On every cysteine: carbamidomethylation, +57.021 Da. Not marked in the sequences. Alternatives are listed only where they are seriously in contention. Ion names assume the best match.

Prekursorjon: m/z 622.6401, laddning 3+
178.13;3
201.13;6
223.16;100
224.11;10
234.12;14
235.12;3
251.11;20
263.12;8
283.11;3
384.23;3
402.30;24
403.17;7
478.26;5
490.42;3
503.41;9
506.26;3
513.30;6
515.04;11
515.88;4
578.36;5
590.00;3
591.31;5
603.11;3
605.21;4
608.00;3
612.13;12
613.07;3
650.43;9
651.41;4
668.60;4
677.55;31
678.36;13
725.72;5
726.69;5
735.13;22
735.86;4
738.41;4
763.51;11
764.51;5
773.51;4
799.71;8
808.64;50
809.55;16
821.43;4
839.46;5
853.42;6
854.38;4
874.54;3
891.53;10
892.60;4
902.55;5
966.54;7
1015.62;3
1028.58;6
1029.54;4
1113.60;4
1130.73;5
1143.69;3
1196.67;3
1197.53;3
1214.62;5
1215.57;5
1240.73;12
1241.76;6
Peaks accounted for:
  223.16 a2
  234.12 y2
  251.11 b2
  402.30 y4
  403.17 y4 iso1
  503.41 y5
  513.30 b4
  515.04 y9++
  612.13 y11-H2O++
  650.43 y6
  651.41 y6 iso1
  677.55 y12++
  735.13 y13++
  763.51 y7
  764.51 y7 iso1
  808.64 y14++
  874.54 y8-NH3
  891.53 y8
  892.60 y8 iso1
  1028.58 y9
  1029.54 y9 iso1
  1143.69 y10
  1240.73 y11
  1241.76 y11 iso1
Likeliest peptide: SYFDLPDHQIFTPASK - secure, 99%
Modifications: none
Molecular formula: C87H124N20O26
Calculated monoisotopic mass: 1864.8996 Da
Mass error: -0.6 ppm
Explained intensity: 66%
Order not shown by the fragments: S1-Y2, P13-A14, S15-K16

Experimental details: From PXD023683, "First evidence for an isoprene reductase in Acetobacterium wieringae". Conditions of this sample: organism: enrichment culture (Acetobacterium wieringae and Comamonas sp.); material: cells; medium: H2/bicarbonate minimal medium; treatment: isoprene; time: 10 days. enzyme=trypsin. Instrument: Orbitrap Fusion Lumos (fragmentation by HCD). MS2 resolution: low (0.5 m/z tolerance).